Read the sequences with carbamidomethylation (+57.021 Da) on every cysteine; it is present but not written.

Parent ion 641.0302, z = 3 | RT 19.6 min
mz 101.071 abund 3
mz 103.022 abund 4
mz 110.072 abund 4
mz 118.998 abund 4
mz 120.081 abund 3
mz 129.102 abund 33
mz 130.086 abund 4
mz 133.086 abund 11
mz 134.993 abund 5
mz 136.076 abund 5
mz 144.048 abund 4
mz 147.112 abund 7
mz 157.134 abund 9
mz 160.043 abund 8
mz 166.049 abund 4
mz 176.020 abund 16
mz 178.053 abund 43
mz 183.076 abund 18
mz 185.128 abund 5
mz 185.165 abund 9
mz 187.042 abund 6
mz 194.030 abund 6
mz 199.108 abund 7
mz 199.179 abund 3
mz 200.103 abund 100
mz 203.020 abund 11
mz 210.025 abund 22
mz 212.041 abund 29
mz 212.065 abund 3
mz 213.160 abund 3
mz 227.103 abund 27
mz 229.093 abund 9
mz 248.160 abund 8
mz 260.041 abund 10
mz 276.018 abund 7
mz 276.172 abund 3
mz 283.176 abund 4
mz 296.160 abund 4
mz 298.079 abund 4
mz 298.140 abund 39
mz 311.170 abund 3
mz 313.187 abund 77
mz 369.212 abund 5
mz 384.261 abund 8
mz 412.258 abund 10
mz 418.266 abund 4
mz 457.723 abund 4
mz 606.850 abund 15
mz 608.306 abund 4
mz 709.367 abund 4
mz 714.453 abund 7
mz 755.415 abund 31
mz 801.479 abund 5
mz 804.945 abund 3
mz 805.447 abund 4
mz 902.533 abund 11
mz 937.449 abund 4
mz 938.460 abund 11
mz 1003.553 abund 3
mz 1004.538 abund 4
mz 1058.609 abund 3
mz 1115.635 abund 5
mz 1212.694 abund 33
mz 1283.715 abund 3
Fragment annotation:
147.11 y1 +K
248.16 y2 +T
418.27 y4 +GI
714.45 y7 +PAK
801.48 y8 +S
902.53 y9 +T
1058.61 y11 +GV
1115.64 y12 +G
1212.69 y13 +P
606.85 y13^2
1283.72 y14 +A
755.42 y16^2 +PE
804.95 y17^2 +V
200.10 b2 +AQ
313.19 b3 +L
412.26 b4 +V
129.10 y1-H2O
130.09 y1-NH3
183.08 b2-NH3
296.16 b3-NH3
384.26 a4
185.17 internal LV-CO
199.11 internal PE-CO
213.16 internal LV
227.10 internal PE
298.14 internal PEA
311.17 internal PGGV
101.07 imm Q
805.45 y17^2 isotope
Interpretation: AQLVPEAPGGVTSPAKGITK
Probability: 0.99
PTMs: none
Formula: C85H145N23O27
Precursor error: +0.4 ppm
Share of listed intensity explained: 63%
Backbone bonds with an ion: 13 of 19
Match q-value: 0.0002
Protein's organism: Mus musculus
Measured neutral mass: 1920.069 Da
Order taken from the database: A1-Q2, P5-E6, G10-V11, P14-K16, G17-I18

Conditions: Source species: Mus musculus. The sample: strain: C57BL/6; material: testis lysate; treatment: anti-TSSK2 immunoprecipitation; extract: co-immunoprecipitation on Protein G beads. Digestion was done with trypsin. MS instrument: Q Exactive HF | fragmentation: HCD.